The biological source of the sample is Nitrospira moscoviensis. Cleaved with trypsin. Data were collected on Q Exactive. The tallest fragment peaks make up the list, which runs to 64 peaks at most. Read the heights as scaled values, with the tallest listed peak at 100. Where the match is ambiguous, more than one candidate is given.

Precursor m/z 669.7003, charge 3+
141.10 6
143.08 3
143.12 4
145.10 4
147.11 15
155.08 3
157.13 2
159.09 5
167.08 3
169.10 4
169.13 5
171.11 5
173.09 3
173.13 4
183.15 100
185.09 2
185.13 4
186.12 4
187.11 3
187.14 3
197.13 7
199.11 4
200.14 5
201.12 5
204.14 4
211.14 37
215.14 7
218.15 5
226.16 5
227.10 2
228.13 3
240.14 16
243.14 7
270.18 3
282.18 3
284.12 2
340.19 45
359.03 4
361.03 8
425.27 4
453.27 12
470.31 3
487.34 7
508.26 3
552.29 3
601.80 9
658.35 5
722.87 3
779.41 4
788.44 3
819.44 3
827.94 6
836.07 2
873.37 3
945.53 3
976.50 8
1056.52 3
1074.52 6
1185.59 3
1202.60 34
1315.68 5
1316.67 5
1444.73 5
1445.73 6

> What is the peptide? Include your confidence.
AAPIPIELPEGMWDRIAK
Confidence: 99%

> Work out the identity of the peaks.
y1 (147.11), y2 (218.15), y4 (487.34), y6 (788.44), y8 (976.50), y10 (1202.60), y10^2 (601.80), y11 (1315.68), y11^2 (658.35), y12 (1444.73), y12^2 (722.87), y13^2 (779.41), y14^2 (827.94), b2 (143.08), b3 (240.14), y2-H2O (200.14), y2-NH3 (201.12), y4-NH3 (470.31), internal API (282.18), internal PEG (284.12), internal PIE (340.19), internal IPIE (453.27), imm W (159.09), y12 13C (1445.73)

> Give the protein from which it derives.
DUF2934 domain-containing protein (NITMOv2_3827, A0A0K2GGZ9), residues 17 to 34.

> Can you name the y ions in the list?
y1, y2, y4, y6, y8, y10, y11, y12, y13 and y14.